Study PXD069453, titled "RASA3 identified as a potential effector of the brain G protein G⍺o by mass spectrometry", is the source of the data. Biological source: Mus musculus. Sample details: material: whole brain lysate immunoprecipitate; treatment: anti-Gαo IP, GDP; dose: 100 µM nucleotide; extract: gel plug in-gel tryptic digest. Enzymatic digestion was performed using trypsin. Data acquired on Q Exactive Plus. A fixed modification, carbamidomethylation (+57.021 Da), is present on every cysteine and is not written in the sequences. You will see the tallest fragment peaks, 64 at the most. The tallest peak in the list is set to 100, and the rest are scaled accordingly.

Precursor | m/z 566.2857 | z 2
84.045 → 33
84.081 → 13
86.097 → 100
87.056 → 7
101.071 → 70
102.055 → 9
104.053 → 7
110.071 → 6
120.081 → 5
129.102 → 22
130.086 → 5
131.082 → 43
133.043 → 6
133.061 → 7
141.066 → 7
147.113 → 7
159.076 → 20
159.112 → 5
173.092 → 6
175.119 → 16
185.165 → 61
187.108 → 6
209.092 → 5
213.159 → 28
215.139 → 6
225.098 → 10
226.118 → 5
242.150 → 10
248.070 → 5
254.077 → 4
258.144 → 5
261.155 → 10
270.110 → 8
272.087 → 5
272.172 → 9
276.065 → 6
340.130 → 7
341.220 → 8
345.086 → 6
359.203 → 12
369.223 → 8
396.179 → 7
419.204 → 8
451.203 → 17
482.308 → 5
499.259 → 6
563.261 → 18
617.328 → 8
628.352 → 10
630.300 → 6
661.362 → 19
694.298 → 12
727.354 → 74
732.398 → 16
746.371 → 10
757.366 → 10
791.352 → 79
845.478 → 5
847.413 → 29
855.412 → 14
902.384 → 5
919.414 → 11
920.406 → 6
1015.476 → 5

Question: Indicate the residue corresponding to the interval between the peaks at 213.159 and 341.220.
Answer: The residue mass of glutamine (Q) is 128.059, which matches the gap of 128.061.

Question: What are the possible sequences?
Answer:
* VIQPMGM[Oxidation]SPR [98%]

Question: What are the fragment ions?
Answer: 84.045 is immonium Q-NH3 | 86.097 is immonium L/I | 101.071 is immonium Q | 104.053 is immonium M | 175.119 is y1 | 185.165 is a2 | 213.159 is b2 | 272.172 is y2 | 341.220 is b3 | 359.203 is y3 | 396.179 is y7(2+) | 451.203 is y8-H2O(2+) | 499.259 is y5-CH4SO | 563.261 is y5 | 630.300 is y6-CH4SO | 694.298 is y6 | 727.354 is y7-CH4SO | 791.352 is y7 | 855.412 is y8-CH4SO | 902.384 is y8-NH3 | 919.414 is y8 | 1015.476 is y9-NH3

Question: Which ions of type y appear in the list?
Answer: y1, y2, y3, y5, y6, y7 and y8.